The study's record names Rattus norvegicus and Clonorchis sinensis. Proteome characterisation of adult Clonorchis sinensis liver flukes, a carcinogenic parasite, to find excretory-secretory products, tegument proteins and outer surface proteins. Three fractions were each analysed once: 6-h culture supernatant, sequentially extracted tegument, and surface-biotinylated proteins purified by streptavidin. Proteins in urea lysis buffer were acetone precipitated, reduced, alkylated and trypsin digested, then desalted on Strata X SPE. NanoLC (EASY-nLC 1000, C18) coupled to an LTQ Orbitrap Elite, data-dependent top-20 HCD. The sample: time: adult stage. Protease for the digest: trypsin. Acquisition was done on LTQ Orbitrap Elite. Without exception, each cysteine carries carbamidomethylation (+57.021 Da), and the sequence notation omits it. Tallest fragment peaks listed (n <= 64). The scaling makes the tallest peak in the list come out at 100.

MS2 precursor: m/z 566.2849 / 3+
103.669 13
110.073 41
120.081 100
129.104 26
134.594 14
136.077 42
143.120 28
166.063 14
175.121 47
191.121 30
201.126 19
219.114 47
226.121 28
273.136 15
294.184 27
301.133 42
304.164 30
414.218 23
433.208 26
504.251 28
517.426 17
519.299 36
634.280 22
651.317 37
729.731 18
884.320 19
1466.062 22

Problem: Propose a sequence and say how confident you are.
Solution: YHLTFGIDVFAEER
How sure: almost certain, 99%

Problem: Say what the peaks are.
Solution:
175.121 y1
304.164 y2
433.208 y3
504.251 y4
651.317 y5
301.133 b2
414.218 b3
273.136 a2
191.121 int FA-28
219.114 int FA
110.073 imm. H
120.081 imm. F
136.077 imm. Y